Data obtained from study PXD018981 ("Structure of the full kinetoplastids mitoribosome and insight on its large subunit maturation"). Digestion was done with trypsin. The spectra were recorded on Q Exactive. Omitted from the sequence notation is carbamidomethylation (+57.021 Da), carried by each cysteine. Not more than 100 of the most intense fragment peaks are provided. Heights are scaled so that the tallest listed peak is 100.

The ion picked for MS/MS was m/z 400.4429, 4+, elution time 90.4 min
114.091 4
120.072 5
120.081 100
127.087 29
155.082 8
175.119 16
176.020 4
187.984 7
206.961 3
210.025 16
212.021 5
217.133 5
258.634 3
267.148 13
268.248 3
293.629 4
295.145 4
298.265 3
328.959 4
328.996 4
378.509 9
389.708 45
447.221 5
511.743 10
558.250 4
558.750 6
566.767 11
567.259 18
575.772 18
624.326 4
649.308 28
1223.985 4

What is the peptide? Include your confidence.
1) GPFFQEDHYFRR	99%

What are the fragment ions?
* 120.081 = F immonium
* 389.708 = y5²⁺
* 127.087 = a2
* 649.308 = y9²⁺
* 567.259 = y8-NH3²⁺
* 575.772 = y8²⁺
* 175.119 = y1
* 267.148 = internal FF-CO
* 566.767 = y8-H2O²⁺
* 511.743 = y7²⁺
* 155.082 = b2
* 447.221 = y6²⁺
* 624.326 = y4-NH3
* 295.145 = internal FF